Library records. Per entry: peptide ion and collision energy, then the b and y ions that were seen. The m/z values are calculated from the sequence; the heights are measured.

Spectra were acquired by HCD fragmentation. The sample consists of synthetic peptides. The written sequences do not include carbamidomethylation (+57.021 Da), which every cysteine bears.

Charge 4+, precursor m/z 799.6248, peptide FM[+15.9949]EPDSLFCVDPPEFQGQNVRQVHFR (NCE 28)
175.12=2 y1
295.11=4 b2
322.19=1 y2
424.15=6 b3
459.25=1 y3
521.21=1 b4
558.31=1 y4
581.30=8 y14^3
613.65=80 y15^3
620.84=2 y10^2
636.23=2 b5
651.99=3 y16^3
684.87=2 y11^2
686.37=1 y5
723.27=5 b6
738.36=1 y18^3
758.40=5 y12^2
787.38=1 y19^3
822.92=3 y13^2
836.35=20 b7
871.45=26 y14^2
919.97=100 y15^2
977.49=17 y16^2
983.42=10 b8
1027.02=5 y17^2
1107.04=3 y18^2
1143.45=3 b9
1180.57=1 y19^2
1242.52=1 b10
1357.54=3 b11

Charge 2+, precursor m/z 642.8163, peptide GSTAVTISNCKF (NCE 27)
145.06=1 b2
166.09=4 y1
246.11=4 b3
294.18=7 y2
317.15=27 b4
416.21=13 b5
435.21=1 y7^2
454.21=8 y3
484.75=1 y8^2
517.26=5 b6
560.28=1 b11^2
568.25=12 y4
570.79=2 y10^2
630.35=2 b7
655.29=45 y5
717.38=1 b8
768.37=27 y6
869.42=100 y7
968.49=39 y8
991.45=1 b10
1039.52=14 y9
1119.55=1 b11
1140.57=2 y10

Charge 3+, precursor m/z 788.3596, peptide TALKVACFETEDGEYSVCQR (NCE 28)
173.09=21 b2
175.12=10 y1
286.18=6 b3
303.18=8 y2
406.69=7 y6^2
414.27=4 b4
463.21=60 y3
510.76=8 b9^2
513.34=11 b5
557.24=2 y9^2
561.29=8 b10^2
562.28=39 y4
584.38=25 b6
621.76=7 y10^2
649.31=92 y5
672.28=7 y11^2
683.32=2 b12^2
744.41=27 b7
776.35=13 b14^2
812.37=100 y6
891.48=21 b8
941.41=20 y7
998.44=47 y8
1020.52=28 b9
1039.45=3 y17^2
1113.46=58 y9
1121.57=12 b10
1242.51=17 y10
1250.61=10 b11
1343.55=14 y11
1365.64=8 b12

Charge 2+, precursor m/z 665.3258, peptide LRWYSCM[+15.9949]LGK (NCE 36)
147.11=39 y1
204.13=100 y2
270.19=19 b2
317.22=29 y3
353.69=4 b5^2
433.70=4 b6^2
456.27=4 b3
619.34=20 b4
706.37=23 b5
711.32=4 y6
866.40=47 b6
1013.43=35 b7
1183.54=6 b9

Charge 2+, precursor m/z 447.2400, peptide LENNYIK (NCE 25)
147.11=16 y1
243.13=42 b2
260.20=6 y2
357.18=3 b3
390.70=1 y6^2
423.26=3 y3
471.22=2 b4
537.30=6 y4
651.35=100 y5
747.37=2 b6
780.39=69 y6

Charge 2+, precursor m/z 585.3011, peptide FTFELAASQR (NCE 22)
175.12=5 y1
249.12=54 b2
303.18=6 y2
323.19=1 y6^2
387.71=1 y7^2
390.21=37 y3
396.19=4 b3
461.24=100 y8^2
461.25=100 y4
511.77=6 y9^2
525.23=27 b4
532.28=94 y5
638.32=16 b5
645.37=59 y6
709.36=11 b6
774.41=35 y7
780.39=6 b7
867.42=1 b8
921.48=60 y8
995.48=1 b9
1022.53=7 y9

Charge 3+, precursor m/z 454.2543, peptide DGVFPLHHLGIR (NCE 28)
173.06=8 b2
175.12=3 y1
229.66=1 y4^2
272.12=19 b3
288.20=1 y2
298.19=3 y5^2
345.22=6 y3
366.72=29 y6^2
419.19=1 b4
423.26=10 y7^2
458.31=8 y4
471.79=91 y8^2
545.32=100 y9^2
594.85=4 y10^2
595.37=25 y5
623.36=2 y11^2
732.43=16 y6
845.51=7 y7
942.56=4 y8

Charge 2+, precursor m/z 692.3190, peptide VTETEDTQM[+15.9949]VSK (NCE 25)
147.11=14 y1
201.12=66 b2
234.14=41 y2
330.17=13 b3
333.21=16 y3
431.21=16 b4
477.22=2 y8^2
480.25=15 y4
527.74=15 y9^2
560.26=12 b5
592.26=27 y10^2
608.31=17 y5
642.78=41 y11^2
675.28=8 b6
709.35=28 y6
776.33=4 b7
824.38=73 y7
904.39=3 b8
953.42=60 y8
1051.42=8 b9
1054.47=100 y9
1150.49=10 b10
1183.51=85 y10
1237.53=2 b11
1284.56=15 y11

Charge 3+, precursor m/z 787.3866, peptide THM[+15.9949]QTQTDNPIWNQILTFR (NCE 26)
175.12=6 y1
239.11=5 b2
322.19=7 y2
423.24=42 y3
536.32=38 y4
537.22=31 b9^2
539.30=24 y8^2
585.75=39 b10^2
642.29=19 b11^2
644.36=41 y10^2
649.40=30 y5
701.39=5 y11^2
735.33=16 b12^2
743.31=6 b6
758.90=7 y12^2
777.46=20 y6
856.38=18 b14^2
891.50=58 y7
959.39=5 b8
1073.43=57 b9
1077.58=100 y8
1190.67=6 y9
1283.57=15 b11

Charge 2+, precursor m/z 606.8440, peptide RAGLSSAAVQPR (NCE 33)
175.12=19 y1
272.17=31 y2
322.18=10 b7^2
357.70=19 b8^2
641.37=14 y6
643.35=20 b7
714.39=73 b8
728.40=15 y7
813.46=66 b9
815.44=38 y8
941.52=100 b10
985.54=14 y10
1056.58=62 y11

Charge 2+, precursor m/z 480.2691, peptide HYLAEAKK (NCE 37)
147.11=100 y1
275.21=21 y2
301.13=95 b2
346.24=16 y3
414.21=15 b3
485.25=16 b4
614.29=25 b5
659.41=19 y6
685.33=17 b6
822.47=47 y7